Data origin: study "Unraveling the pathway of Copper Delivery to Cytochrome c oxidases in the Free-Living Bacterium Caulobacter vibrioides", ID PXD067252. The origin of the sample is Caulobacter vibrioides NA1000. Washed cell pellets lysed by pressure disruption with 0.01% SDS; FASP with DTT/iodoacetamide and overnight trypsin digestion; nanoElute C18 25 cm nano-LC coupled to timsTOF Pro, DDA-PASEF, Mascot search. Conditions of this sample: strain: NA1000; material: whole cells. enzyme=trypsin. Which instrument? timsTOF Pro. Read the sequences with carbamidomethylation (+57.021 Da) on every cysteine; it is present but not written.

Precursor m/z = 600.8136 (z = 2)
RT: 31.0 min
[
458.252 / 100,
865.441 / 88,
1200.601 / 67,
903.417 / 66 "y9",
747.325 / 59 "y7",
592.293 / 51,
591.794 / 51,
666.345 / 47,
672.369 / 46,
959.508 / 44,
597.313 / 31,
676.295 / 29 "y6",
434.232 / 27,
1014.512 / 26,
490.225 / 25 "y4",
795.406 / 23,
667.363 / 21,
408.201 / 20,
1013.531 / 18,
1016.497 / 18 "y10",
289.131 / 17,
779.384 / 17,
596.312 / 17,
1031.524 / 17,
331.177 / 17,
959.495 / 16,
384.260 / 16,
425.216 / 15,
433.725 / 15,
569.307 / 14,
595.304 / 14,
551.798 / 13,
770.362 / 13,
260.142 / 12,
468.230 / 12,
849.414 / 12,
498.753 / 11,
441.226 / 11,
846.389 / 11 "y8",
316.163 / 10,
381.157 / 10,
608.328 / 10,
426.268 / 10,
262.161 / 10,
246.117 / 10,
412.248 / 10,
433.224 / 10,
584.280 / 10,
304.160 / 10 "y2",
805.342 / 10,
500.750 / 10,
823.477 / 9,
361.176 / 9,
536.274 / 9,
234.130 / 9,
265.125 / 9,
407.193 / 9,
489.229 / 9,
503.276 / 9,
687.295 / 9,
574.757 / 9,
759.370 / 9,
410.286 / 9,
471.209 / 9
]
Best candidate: ALLGVAADADER - 0.99
PTMs: none
Theoretical neutral mass: 1199.6146 Da
Intensity explained: 16%
Backbone bonds with an ion: 7 of 11
Taxon: Caulobacter vibrioides